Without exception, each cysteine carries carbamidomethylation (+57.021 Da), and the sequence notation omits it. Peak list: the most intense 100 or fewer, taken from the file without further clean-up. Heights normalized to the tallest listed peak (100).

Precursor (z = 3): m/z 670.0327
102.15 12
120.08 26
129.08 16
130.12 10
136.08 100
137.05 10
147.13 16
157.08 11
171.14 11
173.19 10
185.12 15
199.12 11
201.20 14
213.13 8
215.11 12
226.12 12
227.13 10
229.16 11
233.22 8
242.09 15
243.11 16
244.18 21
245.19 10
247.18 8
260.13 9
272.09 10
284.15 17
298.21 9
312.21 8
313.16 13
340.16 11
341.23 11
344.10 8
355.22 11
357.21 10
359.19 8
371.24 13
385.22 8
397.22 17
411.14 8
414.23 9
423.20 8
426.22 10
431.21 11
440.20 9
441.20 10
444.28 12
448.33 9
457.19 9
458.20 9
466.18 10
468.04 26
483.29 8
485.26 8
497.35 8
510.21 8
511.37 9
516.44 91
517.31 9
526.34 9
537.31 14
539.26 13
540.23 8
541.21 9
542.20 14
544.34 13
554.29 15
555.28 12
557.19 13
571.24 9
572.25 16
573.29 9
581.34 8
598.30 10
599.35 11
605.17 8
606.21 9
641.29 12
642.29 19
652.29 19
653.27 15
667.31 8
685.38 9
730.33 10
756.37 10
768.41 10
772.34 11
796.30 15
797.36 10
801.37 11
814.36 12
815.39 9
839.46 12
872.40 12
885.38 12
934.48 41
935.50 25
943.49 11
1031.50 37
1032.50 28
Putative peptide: QLATSAIEYPPSLFVMIK, high
Modifications: none
Molecular formula: C94H150N20O26S
Mass error: +0.6 ppm
Cleavages seen: 9 of 17
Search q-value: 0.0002
From protein: Uncharacterized protein (SPN3US_0257, G5DF00)
Protein positions: 237-254
Residues whose order the peaks leave open: Q1-A3, S5-A6, P11-M16
Annotated peaks: 147.13 is y1+, 260.13 is y2+, 934.48 is y8+, 1031.50 is y9+, 516.44 is y9++, 313.16 is b3+, 414.23 is b4+, 572.25 is b6+, 685.38 is b7+, 814.36 is b8+, 129.08 is y1-H2O+, 243.11 is y2-NH3+, 554.29 is b6-H2O+, 667.31 is b7-H2O+, 242.09 is b2+ or y2-H2O+, 120.08 is F immonium, 136.08 is Y immonium, 935.50 is y8+ isotope, 1032.50 is y9+ isotope

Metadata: Derived from Salmonella phage SPN3US. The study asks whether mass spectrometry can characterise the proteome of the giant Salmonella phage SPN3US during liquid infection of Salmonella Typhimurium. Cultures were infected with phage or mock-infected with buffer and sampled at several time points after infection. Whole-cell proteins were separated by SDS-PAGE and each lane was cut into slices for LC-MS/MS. Sample conditions: material: cells; medium: M9CA medium with glucose. The proteins had been digested by trypsin. Instrument of acquisition: Orbitrap Fusion Lumos. The fragment scans are low resolution (about ±0.5 m/z).